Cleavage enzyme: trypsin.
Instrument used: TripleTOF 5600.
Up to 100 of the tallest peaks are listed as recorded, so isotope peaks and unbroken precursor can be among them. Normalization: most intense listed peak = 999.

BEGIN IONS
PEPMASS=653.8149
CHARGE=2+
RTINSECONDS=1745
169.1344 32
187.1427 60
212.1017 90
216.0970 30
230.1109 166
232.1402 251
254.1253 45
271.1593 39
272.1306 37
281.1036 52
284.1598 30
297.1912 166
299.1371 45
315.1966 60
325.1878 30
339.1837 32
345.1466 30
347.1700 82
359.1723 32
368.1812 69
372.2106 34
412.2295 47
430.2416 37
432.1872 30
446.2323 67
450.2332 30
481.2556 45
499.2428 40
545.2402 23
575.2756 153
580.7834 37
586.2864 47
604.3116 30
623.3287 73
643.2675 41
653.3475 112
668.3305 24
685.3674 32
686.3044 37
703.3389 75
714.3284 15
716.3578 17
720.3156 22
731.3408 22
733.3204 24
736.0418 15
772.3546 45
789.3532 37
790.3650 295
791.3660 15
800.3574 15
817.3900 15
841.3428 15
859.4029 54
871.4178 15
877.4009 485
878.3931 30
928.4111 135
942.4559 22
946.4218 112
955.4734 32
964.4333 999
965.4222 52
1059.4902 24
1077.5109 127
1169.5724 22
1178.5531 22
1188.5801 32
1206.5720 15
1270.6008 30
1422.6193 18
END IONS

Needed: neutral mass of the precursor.
1305.615 Da. Working: subtract the proton mass 1.00728 from the m/z, then multiply by 2.

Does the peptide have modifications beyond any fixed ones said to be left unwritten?
No modifications to list.

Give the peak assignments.
232.1402	y2 +GR
347.1700	y3 +D
446.2323	y4 +V
575.2756	y5 +E
703.3389	y6 +Q
790.3650	y7 +S
877.4009	y8 +S
964.4333	y9 +S
1077.5109	y10 +L
1178.5531	y11 +T
230.1109	b3 +AGT
686.3044	y6-NH3
772.3546	y7-H2O
859.4029	y8-H2O
946.4218	y9-H2O
1059.4902	y10-H2O
580.7834	y11-H2O++
212.1017	b3-H2O
325.1878	b4-H2O
499.2428	b6-H2O
586.2864	b7-H2O
714.3284	b8-H2O
942.4559	b10-H2O
216.0970	internal SQ
791.3660	y7 13C

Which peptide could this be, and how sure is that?
AGTLSSSQEVDGR
Conf.: 99%